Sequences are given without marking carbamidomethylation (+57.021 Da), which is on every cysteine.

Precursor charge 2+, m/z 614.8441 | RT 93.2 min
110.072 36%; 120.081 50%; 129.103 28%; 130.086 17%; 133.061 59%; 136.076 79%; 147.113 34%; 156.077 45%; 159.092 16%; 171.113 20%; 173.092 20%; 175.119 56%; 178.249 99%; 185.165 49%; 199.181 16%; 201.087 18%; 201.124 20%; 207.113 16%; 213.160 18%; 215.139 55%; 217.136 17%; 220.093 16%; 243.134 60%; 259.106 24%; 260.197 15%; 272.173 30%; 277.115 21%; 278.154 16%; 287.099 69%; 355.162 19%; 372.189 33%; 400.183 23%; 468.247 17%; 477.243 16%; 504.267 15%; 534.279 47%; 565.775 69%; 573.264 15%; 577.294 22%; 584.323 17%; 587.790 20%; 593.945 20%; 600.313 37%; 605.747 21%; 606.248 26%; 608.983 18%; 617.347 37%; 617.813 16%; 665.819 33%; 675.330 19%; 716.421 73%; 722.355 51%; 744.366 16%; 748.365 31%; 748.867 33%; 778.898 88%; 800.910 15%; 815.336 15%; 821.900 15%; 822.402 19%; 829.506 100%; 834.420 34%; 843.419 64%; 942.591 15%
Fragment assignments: y1+ +K at 147.11; y2+ +L at 260.20; y4+ +DE at 504.27; y5+ +L at 617.35; y6+ +V at 716.42; y7+ +I at 829.51; y8+ +I at 942.59; b3+ +DGN at 287.10; b4+ +I at 400.18; y1-H2O+ at 129.10; y1-NH3+ at 130.09; a3+ at 259.11; a4+ at 372.19
Proposed peptide: DGNIIVLDELK
How sure: firm, 99%
Modifications: none | Elemental formula: C54H93N13O19 | Share of listed intensity explained: 23% | Cleavages seen: 7 of 10 | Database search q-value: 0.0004 | Order not shown by the fragments: D1-N3, D8-E9

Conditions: Organism(s): Moorella thermoacetica ATCC 39073. The sample: strain: ATCC 39073. The peptides come from proteins digested with trypsin. MS2 spectra: HCD, acquired on Orbitrap Fusion Lumos.